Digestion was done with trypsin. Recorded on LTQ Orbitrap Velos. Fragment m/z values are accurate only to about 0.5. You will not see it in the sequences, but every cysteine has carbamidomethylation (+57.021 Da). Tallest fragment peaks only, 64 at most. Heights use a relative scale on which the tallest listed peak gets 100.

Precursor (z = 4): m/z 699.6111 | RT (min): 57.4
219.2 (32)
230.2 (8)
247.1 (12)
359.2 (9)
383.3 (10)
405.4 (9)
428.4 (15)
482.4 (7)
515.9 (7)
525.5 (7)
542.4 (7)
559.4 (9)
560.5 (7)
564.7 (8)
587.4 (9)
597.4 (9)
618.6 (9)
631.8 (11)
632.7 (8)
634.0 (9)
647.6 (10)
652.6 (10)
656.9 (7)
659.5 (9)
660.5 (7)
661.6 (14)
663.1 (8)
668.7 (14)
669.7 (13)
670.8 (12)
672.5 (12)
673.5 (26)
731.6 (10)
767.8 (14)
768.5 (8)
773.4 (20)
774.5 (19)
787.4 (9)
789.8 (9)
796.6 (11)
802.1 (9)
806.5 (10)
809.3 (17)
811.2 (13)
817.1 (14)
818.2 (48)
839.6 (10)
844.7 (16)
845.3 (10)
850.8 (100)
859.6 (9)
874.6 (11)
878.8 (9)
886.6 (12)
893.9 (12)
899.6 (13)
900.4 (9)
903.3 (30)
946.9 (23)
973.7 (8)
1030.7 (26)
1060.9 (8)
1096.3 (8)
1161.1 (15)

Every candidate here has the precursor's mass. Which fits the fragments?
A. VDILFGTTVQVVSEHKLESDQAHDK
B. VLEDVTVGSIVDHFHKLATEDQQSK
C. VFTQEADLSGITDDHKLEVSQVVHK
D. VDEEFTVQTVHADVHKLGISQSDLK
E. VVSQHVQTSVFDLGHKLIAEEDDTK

VFTQEADLSGITDDHKLEVSQVVHK, option C.

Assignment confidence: confident
Peak labels: 850.8 = y23+++, 818.2 = y14++, 219.2 = a2, 903.3 = y16++, 946.9 = y17++, 773.4 = b7-H2O, 1161.1 = y21++, 767.8 = y13++, 899.6 = y24+++, 247.1 = b2, 874.6 = y15++, 631.8 = b12++ or y17+++, 796.6 = y7, 383.3 = y3, 652.6 = y11++, 587.4 = b5-H2O, 1060.9 = y19++, 1096.3 = y20++, 482.4 = y4